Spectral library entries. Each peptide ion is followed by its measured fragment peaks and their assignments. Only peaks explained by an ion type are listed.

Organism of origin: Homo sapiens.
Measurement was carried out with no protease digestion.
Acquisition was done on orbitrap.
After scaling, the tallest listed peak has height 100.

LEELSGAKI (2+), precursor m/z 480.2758
84.045 : 4 <immonium E-H2O> | 84.082 : 10 <immonium K-NH3> | 86.097 : 100 <immonium L/I> | 102.055 : 8 <immonium E> | 132.102 : 10 <y1>
200.140 : 4 <AK internal> | 215.140 : 46 <a2> | 243.135 : 35 <b2> | 260.198 : 13 <y2> | 372.178 : 10 <b3>
388.255 : 6 <y4> | 475.289 : 18 <y5> | 588.372 : 11 <y6> | 699.409 : 6 <y7-H2O> | 717.416 : 38 <y7>
828.445 : 4 <b8> | 846.458 : 22 <y8>
Probability correct: 0.95